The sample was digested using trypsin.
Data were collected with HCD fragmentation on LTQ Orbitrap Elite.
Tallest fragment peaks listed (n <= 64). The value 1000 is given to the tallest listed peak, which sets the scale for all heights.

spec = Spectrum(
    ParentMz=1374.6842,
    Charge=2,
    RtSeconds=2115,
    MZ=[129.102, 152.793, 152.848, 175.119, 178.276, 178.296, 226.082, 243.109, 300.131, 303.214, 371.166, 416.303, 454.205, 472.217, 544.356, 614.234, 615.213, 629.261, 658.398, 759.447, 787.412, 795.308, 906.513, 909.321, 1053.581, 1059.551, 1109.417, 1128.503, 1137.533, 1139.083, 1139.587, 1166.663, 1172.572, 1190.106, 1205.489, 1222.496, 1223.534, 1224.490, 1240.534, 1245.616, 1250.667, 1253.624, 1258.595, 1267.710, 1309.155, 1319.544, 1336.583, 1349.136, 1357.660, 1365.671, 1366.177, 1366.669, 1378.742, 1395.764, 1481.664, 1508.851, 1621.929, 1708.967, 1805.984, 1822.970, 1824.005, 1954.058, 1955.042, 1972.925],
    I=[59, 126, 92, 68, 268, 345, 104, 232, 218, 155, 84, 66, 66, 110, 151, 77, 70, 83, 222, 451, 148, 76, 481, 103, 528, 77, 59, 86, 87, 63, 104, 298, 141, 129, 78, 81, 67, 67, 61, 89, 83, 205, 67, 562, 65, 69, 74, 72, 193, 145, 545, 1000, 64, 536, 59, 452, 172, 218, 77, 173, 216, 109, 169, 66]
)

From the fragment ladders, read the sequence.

For the precursor at m/z 1374.6842 in charge state 2+, the neutral mass is 2747.354 Da.

Beginning at water plus a proton (19.018), read the y ions from the C-terminus:
y2 303.214: +284.196 = tentatively K + R, order unknown
y3 416.303: +113.089 = L/I
y4 544.356: +128.053 = Q
y5 658.398: +114.042 = N
y6 759.447: +101.049 = T
y7 906.513: +147.066 = F
y8 1053.581: +147.068 = F
y9 1166.663: +113.082 = L/I
y10 1267.710: +101.047 = T
y11 1395.764: +128.054 = Q
y12 1508.851: +113.087 = L/I
y13 1621.929: +113.078 = L/I
y14 1708.967: +87.038 = S
y16 1954.058: +245.091 = tentatively M + N, order unknown
Whole peptide (MH+) minus the last y ion: 794.30 = residues not identified by this step

The b ions, taken from the N-terminus, build up from a proton (1.007):
b2 243.109: +242.102 = tentatively N + Q, order unknown
b3 300.131: +57.022 = G
b4 371.166: +71.035 = A
b5 472.217: +101.051 = T
b7 795.308: +323.091 = tentatively C(+57.02) + Y, order unknown
b? 1481.664: +686.356 = residues not identified by this step

That gives (242.102 Da)GAT(323.091 Da)(245.091 Da)SLLQTLFFTNQL(284.196 Da); these steps do not settle the rest. Leu and Ile weigh the same, so both are written L.

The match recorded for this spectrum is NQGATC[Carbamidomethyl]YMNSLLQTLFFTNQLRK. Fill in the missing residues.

242.102: NQ, 242.102 by calculation
323.091: C[Carbamidomethyl]Y, 323.094 by calculation
245.091: MN, 245.083 by calculation
284.196: RK, 284.196 by calculation
Peptide mass: 2747.352 Da (calculated).

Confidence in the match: almost certain, 99%
Annotation: y2+ 303.214; y3+ 416.303; y4+ 544.356; y5+ 658.398; y6+ 759.447; y7+ 906.513; y8+ 1053.581; y9+ 1166.663; y10+ 1267.710; y11+ 1395.764; y12+ 1508.851; y13+ 1621.929; y14+ 1708.967; y16+ 1954.058; y18++ 1139.083; y21++ 1253.624; b2+ 243.109; b3+ 300.131; b4+ 371.166; b5+ 472.217; b7+ 795.308; b13+ 1481.664; y1-H2O+ 129.102; y10-NH3+ 1250.667; y11-NH3+ 1378.742; y15-NH3+ 1805.984; y22-NH3++ 1309.155; b2-NH3+ 226.082; b5-H2O+ 454.205; b6-H2O+ 614.234; b6-NH3+ 615.213; b8-NH3+ 909.321; b10-H2O+ 1109.417; b11-H2O+ 1222.496; b12-NH3+ 1336.583; precursor-H2O++ 1365.671; precursor-NH3++ 1366.177; y18++ iso1 1139.587; precursor-NH3++ iso1 1366.669